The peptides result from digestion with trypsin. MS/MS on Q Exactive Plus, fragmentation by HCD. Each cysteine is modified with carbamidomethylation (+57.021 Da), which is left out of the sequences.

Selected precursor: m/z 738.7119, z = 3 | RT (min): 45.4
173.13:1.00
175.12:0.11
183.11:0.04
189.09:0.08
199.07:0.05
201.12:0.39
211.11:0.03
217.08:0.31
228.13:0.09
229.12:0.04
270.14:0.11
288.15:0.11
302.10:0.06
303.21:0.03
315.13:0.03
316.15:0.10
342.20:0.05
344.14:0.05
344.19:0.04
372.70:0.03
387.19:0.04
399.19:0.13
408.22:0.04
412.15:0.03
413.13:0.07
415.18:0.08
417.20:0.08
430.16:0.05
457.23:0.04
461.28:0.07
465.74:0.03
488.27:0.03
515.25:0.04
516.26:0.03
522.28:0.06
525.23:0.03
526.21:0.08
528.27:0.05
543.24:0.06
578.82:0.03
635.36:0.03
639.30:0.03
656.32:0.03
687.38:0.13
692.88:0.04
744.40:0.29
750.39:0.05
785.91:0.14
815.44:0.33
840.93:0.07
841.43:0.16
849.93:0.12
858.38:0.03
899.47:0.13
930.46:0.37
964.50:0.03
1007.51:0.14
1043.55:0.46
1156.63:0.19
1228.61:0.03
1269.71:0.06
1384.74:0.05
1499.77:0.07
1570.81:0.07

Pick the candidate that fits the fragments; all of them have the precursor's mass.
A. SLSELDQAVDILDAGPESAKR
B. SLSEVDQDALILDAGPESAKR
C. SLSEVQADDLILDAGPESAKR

Select C (SLSEVQADDLILDAGPESAKR). Matched b and y ions: 20 for A, 24 for B and 29 for C.

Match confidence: 99%
Annotation:
175.12 → y1
303.21 → y2
461.28 → y4
687.38 → y6
344.19 → y6++
744.40 → y7
372.70 → y7++
815.44 → y8
408.22 → y8++
930.46 → y9
465.74 → y9++
1043.55 → y10
522.28 → y10++
1156.63 → y11
578.82 → y11++
1269.71 → y12
635.36 → y12++
1384.74 → y13
692.88 → y13++
1499.77 → y14
750.39 → y14++
1570.81 → y15
785.91 → y15++
849.93 → y16++
899.47 → y17++
1007.51 → y19++
201.12 → b2
288.15 → b3
417.20 → b4
840.93 → y16-H2O++
841.43 → y16-NH3++
183.11 → b2-H2O
270.14 → b3-H2O
399.19 → b4-H2O
173.13 → a2
189.09 → SE-CO internal
199.07 → SE-H2O internal
211.11 → EV-H2O internal
217.08 → SE internal
228.13 → VQ internal
229.12 → EV internal
302.10 → ADD internal
315.13 → QAD internal
316.15 → SEV internal
342.20 → DLI internal
344.14 → DDL internal
415.18 → ADDL internal
430.16 → QADD internal
457.23 → DDLI internal